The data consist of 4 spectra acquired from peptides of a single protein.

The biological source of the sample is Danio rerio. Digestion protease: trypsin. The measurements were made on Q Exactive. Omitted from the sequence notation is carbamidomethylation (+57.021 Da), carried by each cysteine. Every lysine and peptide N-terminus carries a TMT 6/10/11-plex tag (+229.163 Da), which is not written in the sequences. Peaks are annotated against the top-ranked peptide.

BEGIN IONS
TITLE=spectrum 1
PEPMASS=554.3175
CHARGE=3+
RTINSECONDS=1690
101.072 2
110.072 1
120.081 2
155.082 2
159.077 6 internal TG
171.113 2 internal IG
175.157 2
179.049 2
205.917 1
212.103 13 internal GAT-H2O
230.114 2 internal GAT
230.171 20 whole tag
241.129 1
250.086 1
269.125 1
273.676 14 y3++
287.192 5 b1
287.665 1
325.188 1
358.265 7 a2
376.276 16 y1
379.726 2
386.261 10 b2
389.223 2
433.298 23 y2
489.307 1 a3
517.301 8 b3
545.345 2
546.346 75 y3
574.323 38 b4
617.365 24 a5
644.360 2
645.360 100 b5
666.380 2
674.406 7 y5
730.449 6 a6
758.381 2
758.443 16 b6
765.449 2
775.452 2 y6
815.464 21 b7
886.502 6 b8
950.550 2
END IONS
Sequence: GVMGAIGATGAP(ox)GK 90%

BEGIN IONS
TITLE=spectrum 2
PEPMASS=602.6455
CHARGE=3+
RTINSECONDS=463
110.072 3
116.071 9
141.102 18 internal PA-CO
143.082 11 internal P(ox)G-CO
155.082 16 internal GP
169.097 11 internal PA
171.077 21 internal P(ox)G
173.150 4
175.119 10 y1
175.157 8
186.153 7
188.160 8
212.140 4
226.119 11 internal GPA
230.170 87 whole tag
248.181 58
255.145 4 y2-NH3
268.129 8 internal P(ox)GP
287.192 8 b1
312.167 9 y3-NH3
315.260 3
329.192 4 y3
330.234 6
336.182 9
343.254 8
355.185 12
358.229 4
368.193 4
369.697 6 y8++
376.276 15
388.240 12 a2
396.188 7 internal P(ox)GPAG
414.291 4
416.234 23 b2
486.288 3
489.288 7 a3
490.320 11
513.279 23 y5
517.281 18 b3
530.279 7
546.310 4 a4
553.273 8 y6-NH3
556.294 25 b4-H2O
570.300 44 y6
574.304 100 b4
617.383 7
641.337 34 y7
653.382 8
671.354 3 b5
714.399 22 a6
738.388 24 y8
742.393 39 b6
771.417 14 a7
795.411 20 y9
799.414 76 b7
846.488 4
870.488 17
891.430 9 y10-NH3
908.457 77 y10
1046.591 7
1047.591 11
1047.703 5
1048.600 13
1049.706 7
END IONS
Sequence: GETGPAGVP(ox)GPAGPSGPR 90%

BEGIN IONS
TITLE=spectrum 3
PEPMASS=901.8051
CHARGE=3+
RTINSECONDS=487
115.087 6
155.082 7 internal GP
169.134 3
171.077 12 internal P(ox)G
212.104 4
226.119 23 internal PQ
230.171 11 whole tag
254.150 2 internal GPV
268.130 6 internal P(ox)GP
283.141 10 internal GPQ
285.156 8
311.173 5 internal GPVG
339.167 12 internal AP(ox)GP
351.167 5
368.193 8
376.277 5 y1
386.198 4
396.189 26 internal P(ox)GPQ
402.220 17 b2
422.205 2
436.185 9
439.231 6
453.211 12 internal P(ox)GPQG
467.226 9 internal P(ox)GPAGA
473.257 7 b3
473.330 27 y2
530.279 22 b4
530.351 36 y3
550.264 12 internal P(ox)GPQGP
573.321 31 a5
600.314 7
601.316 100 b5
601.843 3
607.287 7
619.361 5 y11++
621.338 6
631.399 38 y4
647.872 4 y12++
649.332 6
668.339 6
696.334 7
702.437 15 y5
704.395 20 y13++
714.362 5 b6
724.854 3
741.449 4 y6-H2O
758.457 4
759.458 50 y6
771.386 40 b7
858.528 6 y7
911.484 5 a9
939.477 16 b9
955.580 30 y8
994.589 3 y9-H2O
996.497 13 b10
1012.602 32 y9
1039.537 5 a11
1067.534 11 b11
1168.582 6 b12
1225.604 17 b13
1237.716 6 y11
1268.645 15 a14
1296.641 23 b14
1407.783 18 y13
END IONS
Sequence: GDAGAP(ox)GPAGATGAP(ox)GPQGPVGATGPK 90%

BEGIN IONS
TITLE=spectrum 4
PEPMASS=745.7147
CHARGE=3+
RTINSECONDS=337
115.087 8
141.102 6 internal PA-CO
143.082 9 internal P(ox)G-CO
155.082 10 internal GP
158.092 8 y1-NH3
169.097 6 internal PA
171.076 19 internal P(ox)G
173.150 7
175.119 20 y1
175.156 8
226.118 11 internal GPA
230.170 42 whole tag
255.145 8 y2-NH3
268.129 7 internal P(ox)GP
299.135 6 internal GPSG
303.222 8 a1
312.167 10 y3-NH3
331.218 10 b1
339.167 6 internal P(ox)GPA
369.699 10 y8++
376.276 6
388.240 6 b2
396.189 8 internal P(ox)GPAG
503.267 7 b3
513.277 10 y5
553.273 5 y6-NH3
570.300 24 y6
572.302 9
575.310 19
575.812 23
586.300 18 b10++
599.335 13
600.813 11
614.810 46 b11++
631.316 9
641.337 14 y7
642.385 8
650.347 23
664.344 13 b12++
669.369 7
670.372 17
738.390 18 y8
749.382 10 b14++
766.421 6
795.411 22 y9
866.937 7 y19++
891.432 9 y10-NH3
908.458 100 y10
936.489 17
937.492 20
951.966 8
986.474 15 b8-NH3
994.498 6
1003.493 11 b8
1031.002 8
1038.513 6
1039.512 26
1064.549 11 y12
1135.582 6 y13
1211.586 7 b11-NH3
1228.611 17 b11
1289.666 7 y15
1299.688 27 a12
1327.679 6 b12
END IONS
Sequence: TGDRGETGPAGVP(ox)GPAGPSGPR 90%

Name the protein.
Chihuahua (col1a1a, Q6U1J5).

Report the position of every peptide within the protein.
GVMGAIGATGAPGK (583-596), GDAGAPGPAGATGAPGPQGPVGATGPK (820-846), TGDRGETGPAGVPGPAGPSGPR (1047-1068), GETGPAGVPGPAGPSGPR (1051-1068).

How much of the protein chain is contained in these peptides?
Covered: 63 of 1447 residues = 4%.